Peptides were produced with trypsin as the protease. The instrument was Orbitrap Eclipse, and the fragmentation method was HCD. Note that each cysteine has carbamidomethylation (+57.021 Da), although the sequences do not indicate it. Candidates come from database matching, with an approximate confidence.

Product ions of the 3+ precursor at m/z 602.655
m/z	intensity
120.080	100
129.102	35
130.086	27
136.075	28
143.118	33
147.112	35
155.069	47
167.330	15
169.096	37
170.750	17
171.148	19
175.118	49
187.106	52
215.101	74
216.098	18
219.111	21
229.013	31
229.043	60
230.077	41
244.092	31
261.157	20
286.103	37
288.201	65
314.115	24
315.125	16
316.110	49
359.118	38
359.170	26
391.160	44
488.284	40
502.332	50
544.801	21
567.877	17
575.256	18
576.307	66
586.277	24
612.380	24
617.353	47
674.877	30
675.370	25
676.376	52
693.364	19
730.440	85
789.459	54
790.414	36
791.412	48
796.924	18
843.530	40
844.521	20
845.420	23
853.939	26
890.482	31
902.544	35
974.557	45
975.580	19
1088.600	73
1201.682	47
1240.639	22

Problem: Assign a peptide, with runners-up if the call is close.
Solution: VDNEFLNMLLDKGAVK
ID confidence: 99%

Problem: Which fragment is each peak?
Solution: 120.080 = immonium F, 129.102 = y1-H2O, 130.086 = y1-NH3, 147.112 = y1, 187.106 = a2, 215.101 = b2, 359.118 = internal DNE, 359.170 = internal LNM, 391.160 = internal NEF, 502.332 = y5, 544.801 = y10^2, 617.353 = y6, 674.877 = y12^2, 730.440 = y7, 843.530 = y8, 845.420 = y15-NH3^2, 853.939 = y15^2, 974.557 = y9, 1088.600 = y10, 1201.682 = y11

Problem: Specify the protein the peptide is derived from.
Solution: SURP and G-patch domain-containing protein 2 (SUGP2, Q8IX01), residues 398 to 413.

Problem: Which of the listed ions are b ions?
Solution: b2.

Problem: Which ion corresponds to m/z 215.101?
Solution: At m/z 215.101: b2, corresponding to the first 2 residues (VD), charge 1+.

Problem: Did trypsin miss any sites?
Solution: 1; cleavage was missed after K12.